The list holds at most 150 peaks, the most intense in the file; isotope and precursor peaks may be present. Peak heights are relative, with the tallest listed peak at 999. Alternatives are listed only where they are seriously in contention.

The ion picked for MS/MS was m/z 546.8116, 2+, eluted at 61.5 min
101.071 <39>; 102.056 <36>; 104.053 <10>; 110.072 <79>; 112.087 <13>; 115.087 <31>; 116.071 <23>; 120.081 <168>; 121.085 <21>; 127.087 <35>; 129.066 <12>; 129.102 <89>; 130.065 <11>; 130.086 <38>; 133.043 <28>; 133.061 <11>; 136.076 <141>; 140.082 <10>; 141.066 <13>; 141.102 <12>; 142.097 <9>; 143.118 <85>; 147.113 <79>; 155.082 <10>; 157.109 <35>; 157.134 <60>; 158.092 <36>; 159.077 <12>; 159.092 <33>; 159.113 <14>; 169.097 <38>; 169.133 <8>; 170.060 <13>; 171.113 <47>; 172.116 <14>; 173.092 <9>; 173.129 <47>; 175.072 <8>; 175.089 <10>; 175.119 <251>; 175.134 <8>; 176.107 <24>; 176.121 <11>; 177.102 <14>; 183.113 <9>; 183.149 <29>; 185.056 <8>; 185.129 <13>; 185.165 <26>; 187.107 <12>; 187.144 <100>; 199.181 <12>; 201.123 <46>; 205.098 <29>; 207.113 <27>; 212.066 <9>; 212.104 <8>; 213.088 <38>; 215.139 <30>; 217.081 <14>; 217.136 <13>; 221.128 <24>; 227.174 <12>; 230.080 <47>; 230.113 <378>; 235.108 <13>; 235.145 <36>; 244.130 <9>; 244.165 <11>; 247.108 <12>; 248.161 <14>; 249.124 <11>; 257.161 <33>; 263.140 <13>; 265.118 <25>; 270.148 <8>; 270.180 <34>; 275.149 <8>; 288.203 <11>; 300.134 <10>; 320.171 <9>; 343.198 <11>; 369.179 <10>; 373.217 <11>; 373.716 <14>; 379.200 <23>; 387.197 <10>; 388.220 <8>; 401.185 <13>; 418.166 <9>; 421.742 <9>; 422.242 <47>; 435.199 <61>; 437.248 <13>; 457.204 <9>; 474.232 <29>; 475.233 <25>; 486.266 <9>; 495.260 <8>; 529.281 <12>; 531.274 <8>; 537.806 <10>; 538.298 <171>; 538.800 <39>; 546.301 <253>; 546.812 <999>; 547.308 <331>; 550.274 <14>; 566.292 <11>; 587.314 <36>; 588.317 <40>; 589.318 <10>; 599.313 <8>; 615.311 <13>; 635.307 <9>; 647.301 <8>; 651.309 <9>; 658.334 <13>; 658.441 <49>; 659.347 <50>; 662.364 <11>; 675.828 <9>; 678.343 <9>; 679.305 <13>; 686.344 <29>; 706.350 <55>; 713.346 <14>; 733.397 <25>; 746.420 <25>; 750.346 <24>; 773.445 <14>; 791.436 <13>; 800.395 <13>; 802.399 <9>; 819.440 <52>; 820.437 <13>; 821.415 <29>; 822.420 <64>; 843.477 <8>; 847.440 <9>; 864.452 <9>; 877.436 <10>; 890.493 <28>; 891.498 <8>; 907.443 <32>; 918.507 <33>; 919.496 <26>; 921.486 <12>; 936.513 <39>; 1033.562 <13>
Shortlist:
* RYDLSALVR (confidence 99%)
Modified residues: none
Precursor error: -0.1 ppm
Intensity explained: 35%
Source protein: Cation-independent mannose-6-phosphate receptor (IGF2R, P11717)
Residues: 483-491
Neutral mass: 1091.609 Da
Ion assignments:
mz,ion
546.812,p++
175.119,y1
538.298,p-NH3++
136.076,imm. Y
435.199,b3
706.350,b6
819.440,b7
538.800,p-NH3++ isotope
936.513,y8
158.092,y1-NH3
157.109,y1-H2O
918.507,b8
257.161,y2-NH3
919.496,y8-NH3
773.445,y7
791.436,a7
820.437,b7 isotope
112.087,imm. R-NH3
176.121,y1 isotope
537.806,p-H2O++
418.166,b3-NH3
802.399,b7-NH3
635.307,b5
320.171,b2

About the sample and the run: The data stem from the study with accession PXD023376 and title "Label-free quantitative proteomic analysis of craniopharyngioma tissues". Species sampled: Homo sapiens. The sample: material: tumor tissue; clinical group: papillary craniopharyngioma. The protease used was trypsin. The instrument in this experiment was Q Exactive Plus; ions were fragmented by HCD.